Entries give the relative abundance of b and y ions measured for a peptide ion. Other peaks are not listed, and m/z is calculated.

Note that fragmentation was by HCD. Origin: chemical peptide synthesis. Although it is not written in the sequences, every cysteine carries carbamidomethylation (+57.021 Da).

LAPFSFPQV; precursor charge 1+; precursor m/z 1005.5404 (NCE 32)
246.145, 8 = y2
282.181, 3 = b3
343.198, 100 = y3
429.250, 1 = b4
490.266, 14 = y4
516.282, 3 = b5
577.298, 1 = y5
663.350, 6 = b6
821.419, 15 = y7
892.456, 1 = y8

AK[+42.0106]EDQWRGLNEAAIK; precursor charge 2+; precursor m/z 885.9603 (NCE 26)
147.113, 34 = y1
242.150, 15 = b2
260.197, 48 = y2
331.234, 25 = y3
371.193, 10 = b3
402.271, 31 = y4
620.807, 7 = b10++
643.354, 48 = y11++
685.328, 39 = b11++
700.868, 28 = y12++
720.847, 77 = b12++
756.365, 100 = b13++
956.458, 12 = b7
1240.607, 9 = b10
1369.650, 37 = b11
1440.687, 26 = b12
1511.724, 83 = b13
1624.808, 44 = b14

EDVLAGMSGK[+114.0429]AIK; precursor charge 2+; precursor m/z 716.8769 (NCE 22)
147.113, 10 = y1
245.077, 16 = b2
260.197, 5 = y2
331.234, 7 = y3
344.145, 49 = b3
457.229, 21 = b4
488.766, 3 = y9++
528.266, 28 = b5
545.308, 14 = y10++
573.372, 2 = y4
585.288, 7 = b6
594.842, 15 = y11++
630.393, 14 = y5
652.356, 2 = y12++
716.328, 50 = b7
803.360, 4 = b8
848.466, 15 = y7
905.487, 100 = y8
976.524, 71 = y9
1089.609, 25 = y10
1102.520, 4 = b10
1173.557, 2 = b11
1188.677, 1 = y11
1286.641, 8 = b12

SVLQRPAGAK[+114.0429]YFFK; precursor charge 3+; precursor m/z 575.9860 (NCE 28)
147.113, 2 = y1
187.108, 13 = b2
294.181, 2 = y2
300.192, 2 = b3
441.250, 1 = y3
571.803, 1 = y9++
604.313, 2 = y4
649.854, 7 = y10++
713.883, 24 = y11++
770.425, 100 = y12++
819.959, 2 = y13++
1142.599, 2 = y9

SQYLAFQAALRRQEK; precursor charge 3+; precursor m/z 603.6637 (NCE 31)
216.098, 51 = b2
379.161, 11 = b3
486.291, 1 = y8++
550.320, 3 = y9++
560.315, 1 = y4
623.854, 15 = y10++
659.373, 43 = y11++
715.915, 44 = y12++
716.416, 31 = y5
797.447, 100 = y13++

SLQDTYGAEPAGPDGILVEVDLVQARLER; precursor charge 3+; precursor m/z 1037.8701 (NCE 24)
175.119, 1 = y1
201.123, 3 = b2
329.182, 4 = b3
444.209, 5 = b4
545.257, 10 = b5
664.370, 2 = y11++
708.320, 6 = b6
765.341, 2 = b7
770.446, 2 = y13++
836.378, 6 = b8
855.499, 11 = y15++
961.539, 4 = y17++
965.421, 10 = b9
984.595, 3 = y8
990.050, 8 = y18++
1025.568, 3 = y19++
1074.095, 100 = y20++
1133.511, 1 = b11
1138.616, 23 = y21++
1174.134, 10 = y22++
1202.645, 43 = y23++
1284.177, 17 = y24++
1334.701, 5 = y25++
1392.214, 6 = y26++

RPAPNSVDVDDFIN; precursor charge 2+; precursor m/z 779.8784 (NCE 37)
133.061, 24 = y1
246.145, 13 = y2
254.161, 13 = b2
325.198, 10 = b3
361.701, 1 = b7++
419.214, 14 = b8++
468.749, 3 = b9++
526.262, 2 = b10++
536.294, 5 = b5
583.775, 1 = b11++
623.326, 12 = b6
722.394, 17 = b7
837.421, 52 = b8
936.490, 5 = b9
1051.517, 12 = b10
1166.544, 100 = b11
1313.612, 17 = b12

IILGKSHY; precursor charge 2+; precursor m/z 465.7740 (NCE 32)
182.081, 3 = y1
227.175, 33 = b2
319.140, 26 = y2
352.690, 30 = y6++
406.172, 19 = y3
409.232, 14 = y7++
534.267, 7 = y4
591.289, 40 = y5
704.373, 100 = y6
817.457, 15 = y7